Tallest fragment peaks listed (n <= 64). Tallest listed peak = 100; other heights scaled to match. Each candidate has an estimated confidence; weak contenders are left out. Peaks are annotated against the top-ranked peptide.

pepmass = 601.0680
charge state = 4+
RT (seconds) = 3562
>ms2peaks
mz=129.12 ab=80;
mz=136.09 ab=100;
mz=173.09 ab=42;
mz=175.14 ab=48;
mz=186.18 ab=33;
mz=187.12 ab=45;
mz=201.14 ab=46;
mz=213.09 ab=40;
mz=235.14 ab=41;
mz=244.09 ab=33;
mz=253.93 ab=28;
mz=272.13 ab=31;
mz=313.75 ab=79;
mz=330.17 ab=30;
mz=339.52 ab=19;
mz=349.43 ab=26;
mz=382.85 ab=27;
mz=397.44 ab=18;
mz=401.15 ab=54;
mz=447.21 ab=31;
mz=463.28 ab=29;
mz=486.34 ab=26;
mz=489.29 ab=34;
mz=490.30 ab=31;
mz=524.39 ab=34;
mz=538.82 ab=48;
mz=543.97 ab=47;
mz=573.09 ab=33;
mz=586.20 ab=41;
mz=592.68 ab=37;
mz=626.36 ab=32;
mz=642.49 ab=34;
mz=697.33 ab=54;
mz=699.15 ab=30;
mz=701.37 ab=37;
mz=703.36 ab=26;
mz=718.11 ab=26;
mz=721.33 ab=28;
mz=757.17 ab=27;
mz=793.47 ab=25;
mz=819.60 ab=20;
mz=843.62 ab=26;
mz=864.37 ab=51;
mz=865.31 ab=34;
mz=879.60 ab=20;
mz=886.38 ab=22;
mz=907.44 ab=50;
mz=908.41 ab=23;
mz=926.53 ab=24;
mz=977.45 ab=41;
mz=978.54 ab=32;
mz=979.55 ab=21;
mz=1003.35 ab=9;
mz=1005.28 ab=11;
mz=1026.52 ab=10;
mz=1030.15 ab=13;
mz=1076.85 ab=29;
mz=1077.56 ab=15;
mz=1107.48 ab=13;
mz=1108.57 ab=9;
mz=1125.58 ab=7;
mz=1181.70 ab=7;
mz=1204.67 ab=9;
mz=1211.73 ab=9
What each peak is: 175.14 (y_1 +R) | 272.13 (y_2 +P) | 586.20 (y_5 +GEK) | 701.37 (y_6 +D) | 864.37 (y_7 +Y) | 977.45 (y_8 +L) | 489.29 (y_8^2+) | 538.82 (y_9^2+ +V) | 703.36 (y_12^2+ +ETV) | 879.60 (y_16^2+) | 187.12 (b_2 +EG) | 244.09 (b_3 +G) | 463.28 (b_9^2+) | 1125.58 (b_11 +AE) | 697.33 (b_7-18) | 907.44 (b_9-18) | 136.09 (immonium Y) | 865.31 (y_7 isotope) | 908.41 (b_9-18 isotope) | 978.54 (y_8 isotope)
Call: EGGPFRAPIAETVVLYDGEKPR
Conf.: confident, 99%
PTMs: none | Formula: C108H169N29O33 | Error: -0.4 ppm | Matched intensity: 39% | Species: Xenopus laevis | Residues the ladder does not order: E1-G2, P4-R6, A7-I9, T12-V13, G18-K20

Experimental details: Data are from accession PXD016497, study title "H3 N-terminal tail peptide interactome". Taxon: Xenopus laevis. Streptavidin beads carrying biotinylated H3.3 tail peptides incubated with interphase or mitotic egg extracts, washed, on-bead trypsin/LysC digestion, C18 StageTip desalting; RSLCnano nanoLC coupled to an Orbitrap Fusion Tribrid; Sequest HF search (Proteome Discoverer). enzyme=trypsin. Fragmentation technique: HCD. Low-resolution MS/MS; allow 0.5 m/z on fragment masses.